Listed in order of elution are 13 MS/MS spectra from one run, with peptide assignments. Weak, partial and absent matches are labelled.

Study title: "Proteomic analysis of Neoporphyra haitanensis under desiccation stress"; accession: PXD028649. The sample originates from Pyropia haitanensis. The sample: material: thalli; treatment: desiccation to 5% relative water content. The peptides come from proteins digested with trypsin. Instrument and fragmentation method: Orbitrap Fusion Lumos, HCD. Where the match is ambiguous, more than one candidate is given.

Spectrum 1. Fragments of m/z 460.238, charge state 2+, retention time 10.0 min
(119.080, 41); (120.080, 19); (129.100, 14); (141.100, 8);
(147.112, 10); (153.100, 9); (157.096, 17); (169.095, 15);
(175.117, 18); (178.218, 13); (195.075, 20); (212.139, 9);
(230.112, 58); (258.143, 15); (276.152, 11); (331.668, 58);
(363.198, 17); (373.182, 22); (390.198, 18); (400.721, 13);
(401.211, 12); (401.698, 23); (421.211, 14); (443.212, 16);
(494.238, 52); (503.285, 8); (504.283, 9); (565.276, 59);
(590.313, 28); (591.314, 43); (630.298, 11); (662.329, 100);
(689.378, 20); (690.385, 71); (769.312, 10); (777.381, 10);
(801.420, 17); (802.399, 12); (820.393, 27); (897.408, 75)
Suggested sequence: VGTPAMTSR [98%]
Annotated peaks:
m/z 129.100: a2
m/z 141.100: PA-CO internal
m/z 157.096: b2
m/z 169.095: PA internal
m/z 175.117: y1
m/z 258.143: b3
m/z 331.668: y6²⁺
m/z 363.198: y3
m/z 373.182: y7-H2O²⁺
m/z 401.698: y8-H2O²⁺
m/z 494.238: y4
m/z 565.276: y5
m/z 662.329: y6
m/z 802.399: y8-H2O
m/z 820.393: y8

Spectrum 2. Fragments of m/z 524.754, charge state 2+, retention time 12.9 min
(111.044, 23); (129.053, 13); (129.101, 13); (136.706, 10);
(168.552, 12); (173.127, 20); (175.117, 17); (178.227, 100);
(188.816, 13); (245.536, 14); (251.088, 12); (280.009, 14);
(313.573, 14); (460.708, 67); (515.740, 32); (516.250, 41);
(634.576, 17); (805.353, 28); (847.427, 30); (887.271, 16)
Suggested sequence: no confident match

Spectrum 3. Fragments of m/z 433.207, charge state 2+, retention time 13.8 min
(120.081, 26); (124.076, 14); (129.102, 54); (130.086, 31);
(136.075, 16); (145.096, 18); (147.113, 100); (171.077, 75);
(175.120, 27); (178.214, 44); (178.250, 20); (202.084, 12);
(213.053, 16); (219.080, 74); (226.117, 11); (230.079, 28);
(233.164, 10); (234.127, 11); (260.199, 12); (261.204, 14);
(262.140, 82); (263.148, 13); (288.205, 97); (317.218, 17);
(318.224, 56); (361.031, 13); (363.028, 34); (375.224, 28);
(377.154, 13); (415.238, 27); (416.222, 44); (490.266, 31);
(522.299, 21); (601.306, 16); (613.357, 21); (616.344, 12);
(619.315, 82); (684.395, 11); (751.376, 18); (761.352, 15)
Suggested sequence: NDNFIDK [90%]
Annotated peaks:
m/z 120.081: F immonium
m/z 129.102: y1-H2O
m/z 130.086: y1-NH3
m/z 147.113: y1
m/z 202.084: a2
m/z 213.053: b2-NH3
m/z 230.079: b2
m/z 262.140: y2
m/z 375.224: y3
m/z 522.299: y4
m/z 619.315: y5-NH3
m/z 751.376: y6

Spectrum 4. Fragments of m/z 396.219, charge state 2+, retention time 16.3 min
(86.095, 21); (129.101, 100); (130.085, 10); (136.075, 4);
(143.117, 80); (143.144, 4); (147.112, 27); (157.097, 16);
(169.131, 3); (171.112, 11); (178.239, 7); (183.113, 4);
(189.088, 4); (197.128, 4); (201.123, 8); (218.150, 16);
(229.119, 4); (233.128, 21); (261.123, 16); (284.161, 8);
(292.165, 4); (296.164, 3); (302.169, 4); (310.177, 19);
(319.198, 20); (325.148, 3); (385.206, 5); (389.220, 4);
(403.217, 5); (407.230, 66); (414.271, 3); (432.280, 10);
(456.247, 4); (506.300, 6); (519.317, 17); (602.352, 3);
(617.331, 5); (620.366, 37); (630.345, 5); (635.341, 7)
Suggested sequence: GVEVPYK [90%]
Annotated peaks:
m/z 129.101: a2
m/z 130.085: y1-NH3
m/z 136.075: Y immonium
m/z 147.112: y1
m/z 157.097: b2
m/z 197.128: VP internal
m/z 201.123: VE-CO internal
m/z 229.119: VE internal
m/z 233.128: PY-CO internal
m/z 261.123: PY internal
m/z 292.165: y2-H2O
m/z 310.177: y2
m/z 385.206: b4
m/z 389.220: y3-H2O
m/z 407.230: y3
m/z 506.300: y4
m/z 617.331: y5-H2O
m/z 635.341: y5

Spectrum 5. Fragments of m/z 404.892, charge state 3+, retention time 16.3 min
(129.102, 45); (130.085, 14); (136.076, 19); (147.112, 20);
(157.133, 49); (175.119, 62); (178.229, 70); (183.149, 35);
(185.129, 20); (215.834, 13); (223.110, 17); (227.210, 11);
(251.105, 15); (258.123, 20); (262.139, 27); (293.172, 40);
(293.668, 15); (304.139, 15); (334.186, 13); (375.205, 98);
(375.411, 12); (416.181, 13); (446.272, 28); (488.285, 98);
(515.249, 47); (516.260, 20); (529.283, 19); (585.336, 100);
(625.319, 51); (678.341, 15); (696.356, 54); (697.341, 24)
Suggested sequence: VKGDDIPLAER [90%]
Annotated peaks:
m/z 157.133: LA-CO internal
m/z 175.119: y1
m/z 185.129: LA internal
m/z 258.123: b5²⁺
m/z 293.172: y5²⁺
m/z 375.205: y3
m/z 416.181: KGDD internal
m/z 488.285: y4
m/z 515.249: b5
m/z 585.336: y5

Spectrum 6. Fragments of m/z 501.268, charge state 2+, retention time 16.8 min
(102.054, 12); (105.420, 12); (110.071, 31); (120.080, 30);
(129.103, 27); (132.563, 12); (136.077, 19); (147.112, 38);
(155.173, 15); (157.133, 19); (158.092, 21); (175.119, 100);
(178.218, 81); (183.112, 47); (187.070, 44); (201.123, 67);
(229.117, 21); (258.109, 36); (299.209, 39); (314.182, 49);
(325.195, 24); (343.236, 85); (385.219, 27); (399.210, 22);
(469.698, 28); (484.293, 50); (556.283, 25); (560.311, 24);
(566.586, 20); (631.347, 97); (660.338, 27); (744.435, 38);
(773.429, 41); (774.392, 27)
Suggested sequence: no confident match

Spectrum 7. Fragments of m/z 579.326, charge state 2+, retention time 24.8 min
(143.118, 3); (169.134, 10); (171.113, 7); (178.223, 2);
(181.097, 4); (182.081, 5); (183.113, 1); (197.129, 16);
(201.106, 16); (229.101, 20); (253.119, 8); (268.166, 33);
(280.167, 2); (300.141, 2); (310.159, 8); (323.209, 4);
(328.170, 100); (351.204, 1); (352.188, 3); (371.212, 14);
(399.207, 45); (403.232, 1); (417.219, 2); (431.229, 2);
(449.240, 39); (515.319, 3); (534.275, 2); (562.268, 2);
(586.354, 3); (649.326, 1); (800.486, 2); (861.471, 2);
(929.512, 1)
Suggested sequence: EVETLAPASIK [65%]
Annotated peaks:
m/z 515.319: y5
m/z 586.354: y6
m/z 800.486: y8
m/z 929.512: y9

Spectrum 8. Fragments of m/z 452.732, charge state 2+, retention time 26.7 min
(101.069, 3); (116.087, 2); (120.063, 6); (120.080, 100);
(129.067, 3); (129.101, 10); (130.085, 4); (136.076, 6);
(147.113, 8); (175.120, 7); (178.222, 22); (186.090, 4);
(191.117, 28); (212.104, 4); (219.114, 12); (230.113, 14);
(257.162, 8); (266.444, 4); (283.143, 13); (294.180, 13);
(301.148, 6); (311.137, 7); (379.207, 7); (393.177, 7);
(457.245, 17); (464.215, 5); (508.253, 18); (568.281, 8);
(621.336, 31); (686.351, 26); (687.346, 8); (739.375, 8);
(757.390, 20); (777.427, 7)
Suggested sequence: FATQYFK [90%]
Annotated peaks:
m/z 120.080: F immonium
m/z 129.101: y1-H2O
m/z 130.085: y1-NH3
m/z 136.076: Y immonium
m/z 147.113: y1
m/z 191.117: a2
m/z 212.104: TQ-H2O internal
m/z 219.114: b2
m/z 230.113: TQ internal
m/z 283.143: YF-CO internal
m/z 294.180: y2
m/z 311.137: YF internal
m/z 393.177: TQY internal
m/z 457.245: y3
m/z 464.215: ATQY internal
m/z 568.281: y4-NH3
m/z 686.351: y5
m/z 739.375: y6-H2O
m/z 757.390: y6

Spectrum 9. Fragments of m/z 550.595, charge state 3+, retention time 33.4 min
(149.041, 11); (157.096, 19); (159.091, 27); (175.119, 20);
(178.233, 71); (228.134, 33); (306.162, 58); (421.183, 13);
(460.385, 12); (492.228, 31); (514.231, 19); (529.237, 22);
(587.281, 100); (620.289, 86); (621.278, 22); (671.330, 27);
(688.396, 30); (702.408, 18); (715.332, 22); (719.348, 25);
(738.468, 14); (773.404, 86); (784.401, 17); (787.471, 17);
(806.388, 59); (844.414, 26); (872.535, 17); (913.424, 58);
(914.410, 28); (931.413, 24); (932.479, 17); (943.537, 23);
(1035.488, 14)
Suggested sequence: RIDSDWASVQADMR [98%]
Annotated peaks:
m/z 159.091: W immonium
m/z 175.119: y1
m/z 228.134: VQ internal
m/z 306.162: y2
m/z 421.183: y3
m/z 492.228: y4
m/z 587.281: b5
m/z 620.289: y5
m/z 719.348: y6
m/z 806.388: y7
m/z 913.424: b8-H2O
m/z 914.410: b8-NH3
m/z 931.413: b8

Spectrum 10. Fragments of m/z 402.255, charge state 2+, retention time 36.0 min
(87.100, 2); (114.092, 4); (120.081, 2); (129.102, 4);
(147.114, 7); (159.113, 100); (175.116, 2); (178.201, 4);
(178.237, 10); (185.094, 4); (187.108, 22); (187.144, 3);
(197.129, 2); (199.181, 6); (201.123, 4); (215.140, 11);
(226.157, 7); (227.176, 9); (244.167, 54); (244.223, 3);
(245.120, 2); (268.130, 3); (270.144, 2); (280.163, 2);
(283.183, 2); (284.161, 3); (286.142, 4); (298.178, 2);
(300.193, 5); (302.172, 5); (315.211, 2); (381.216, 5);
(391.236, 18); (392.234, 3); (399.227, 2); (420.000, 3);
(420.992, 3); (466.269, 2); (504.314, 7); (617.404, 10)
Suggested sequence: SVILFPK [80%]
Annotated peaks:
m/z 120.081: F immonium
m/z 129.102: y1-H2O
m/z 147.114: y1
m/z 159.113: a2
m/z 187.108: b2
m/z 199.181: IL-CO internal
m/z 226.157: y2-H2O
m/z 227.176: IL internal
m/z 244.167: y2
m/z 300.193: b3
m/z 391.236: y3
m/z 617.404: y5

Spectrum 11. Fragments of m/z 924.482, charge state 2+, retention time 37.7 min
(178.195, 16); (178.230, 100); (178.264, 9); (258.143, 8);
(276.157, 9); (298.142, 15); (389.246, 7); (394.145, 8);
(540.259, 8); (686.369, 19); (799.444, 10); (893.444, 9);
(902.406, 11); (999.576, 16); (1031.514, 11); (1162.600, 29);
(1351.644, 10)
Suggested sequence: VFSYTNHTVLPEALEK [90%]
Annotated peaks:
m/z 258.143: y2-H2O
m/z 276.157: y2
m/z 298.142: PEA internal
m/z 389.246: y3
m/z 686.369: y6
m/z 799.444: y7
m/z 999.576: y9
m/z 1031.514: b9-H2O
m/z 1162.600: b10

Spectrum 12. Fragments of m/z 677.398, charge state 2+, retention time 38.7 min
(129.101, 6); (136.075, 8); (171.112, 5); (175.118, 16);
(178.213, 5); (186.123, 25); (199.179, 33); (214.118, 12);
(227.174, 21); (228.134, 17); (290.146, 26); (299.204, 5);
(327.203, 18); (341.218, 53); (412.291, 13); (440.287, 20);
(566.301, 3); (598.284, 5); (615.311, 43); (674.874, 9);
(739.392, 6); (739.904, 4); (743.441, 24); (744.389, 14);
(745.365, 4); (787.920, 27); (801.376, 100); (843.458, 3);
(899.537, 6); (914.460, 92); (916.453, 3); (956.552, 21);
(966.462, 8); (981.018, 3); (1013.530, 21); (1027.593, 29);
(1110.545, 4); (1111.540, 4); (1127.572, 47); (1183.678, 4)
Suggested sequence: AVGVAGGVPSAILSR [95%]
Annotated peaks:
m/z 171.112: b2
m/z 175.118: y1
m/z 228.134: b3
m/z 327.203: b4
m/z 743.441: y7
m/z 899.537: y9
m/z 956.552: y10
m/z 1027.593: y11
m/z 1183.678: y13

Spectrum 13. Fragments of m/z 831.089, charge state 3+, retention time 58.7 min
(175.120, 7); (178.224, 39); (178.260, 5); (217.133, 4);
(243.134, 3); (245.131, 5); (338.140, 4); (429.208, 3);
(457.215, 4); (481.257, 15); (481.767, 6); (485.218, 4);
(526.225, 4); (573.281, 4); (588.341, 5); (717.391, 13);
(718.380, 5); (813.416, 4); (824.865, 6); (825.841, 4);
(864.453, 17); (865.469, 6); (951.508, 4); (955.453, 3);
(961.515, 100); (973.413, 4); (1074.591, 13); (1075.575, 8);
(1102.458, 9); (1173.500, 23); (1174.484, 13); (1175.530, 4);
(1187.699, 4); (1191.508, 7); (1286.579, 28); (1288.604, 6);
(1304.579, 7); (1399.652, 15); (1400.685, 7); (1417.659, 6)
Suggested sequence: EPEFYTSHEALLLPFEQALTR [90%]
Annotated peaks:
m/z 175.120: y1
m/z 338.140: b3-H2O
m/z 481.257: y8²⁺
m/z 588.341: y5
m/z 717.391: y6
m/z 864.453: y7
m/z 961.515: y8
m/z 973.413: b8-H2O
m/z 1074.591: y9
m/z 1102.458: b9-H2O
m/z 1173.500: b10-H2O
m/z 1187.699: y10
m/z 1191.508: b10
m/z 1286.579: b11-H2O
m/z 1304.579: b11
m/z 1399.652: b12-H2O
m/z 1417.659: b12